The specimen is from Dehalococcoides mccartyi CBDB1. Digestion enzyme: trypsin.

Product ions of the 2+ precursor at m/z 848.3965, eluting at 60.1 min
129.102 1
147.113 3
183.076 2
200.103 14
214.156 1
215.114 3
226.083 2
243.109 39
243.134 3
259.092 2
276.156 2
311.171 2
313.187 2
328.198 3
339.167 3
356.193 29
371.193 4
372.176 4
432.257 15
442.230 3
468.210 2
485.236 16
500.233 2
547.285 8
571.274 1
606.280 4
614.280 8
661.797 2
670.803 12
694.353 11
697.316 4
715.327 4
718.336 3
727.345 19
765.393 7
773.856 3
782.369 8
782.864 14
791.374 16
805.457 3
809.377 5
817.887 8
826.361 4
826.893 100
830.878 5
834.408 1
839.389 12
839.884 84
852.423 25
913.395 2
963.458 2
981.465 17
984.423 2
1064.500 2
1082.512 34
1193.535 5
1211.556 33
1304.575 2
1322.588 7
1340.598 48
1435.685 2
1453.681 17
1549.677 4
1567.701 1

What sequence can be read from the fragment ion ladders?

With a charge of 2+, the precursor at m/z 848.3965 amounts to 1694.778 Da as a neutral molecule.

We read the y series from the C-terminus, starting from water plus a proton (19.018):
y1 147.113: +128.095 = K
y2 276.156: +129.043 = E
y3 432.257: +156.101 = R
y4 547.285: +115.028 = D
y5 694.353: +147.068 = F
y6 765.393: +71.040 = A
y7 852.423: +87.030 = S
y8 981.465: +129.042 = E
y9 1082.512: +101.047 = T
y10 1211.556: +129.044 = E
y11 1340.598: +129.042 = E
y12 1453.681: +113.083 = L/I
Subtracting the last y ion from MH+: 242.10 = perhaps N + Q (order unknown)

The b series goes from the N-terminus, and its starting value is a proton (1.007):
b2 243.109: +242.102 = perhaps N + Q (order unknown)
b3 356.193: +113.084 = L/I
b4 485.236: +129.043 = E
b5 614.280: +129.044 = E
b6 715.327: +101.047 = T
b? 1549.677: +834.350 = unidentified residues
Step from the last b ion to MH+ less water: 128.10 = K

Sequence with mass gaps: [242.102]LEETESAFDREK. Leu and Ile weigh the same, so both are written L.

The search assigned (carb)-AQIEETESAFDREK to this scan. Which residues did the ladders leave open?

242.102 Da is (carb)-AQ, whose residues add up to 242.102.
Calculated mass 1694.775 Da; observed 1694.778 Da.

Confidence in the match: 85%
Interpreted peaks:
147.113: y(1)+
276.156: y(2)+
432.257: y(3)+
547.285: y(4)+
694.353: y(5)+
765.393: y(6)+
852.423: y(7)+
981.465: y(8)+
1082.512: y(9)+
1211.556: y(10)+
606.280: y(10)++
1340.598: y(11)+
670.803: y(11)++
1453.681: y(12)+
727.345: y(12)++
791.374: y(13)++
243.109: b(2)+
356.193: b(3)+
485.236: b(4)+
614.280: b(5)+
715.327: b(6)+
1549.677: b(13)+
129.102: y(1)-H2O+
834.408: y(7)-H2O+
963.458: y(8)-H2O+
1064.500: y(9)-H2O+
1193.535: y(10)-H2O+
1322.588: y(11)-H2O+
661.797: y(11)-H2O++
1435.685: y(12)-H2O+
718.336: y(12)-H2O++
782.369: y(13)-H2O++
782.864: y(13)-NH3++
226.083: b(2)-NH3+
339.167: b(3)-NH3+
468.210: b(4)-NH3+
697.316: b(6)-H2O+
826.361: b(7)-H2O+
913.395: b(8)-H2O+
984.423: b(9)-H2O+
215.114: a(2)+
328.198: a(3)+
839.389: precursor-H2O++
839.884: precursor-NH3++
243.134: int IE
259.092: int EE
371.193: int QIE
372.176: int IEE
500.233: int QIEE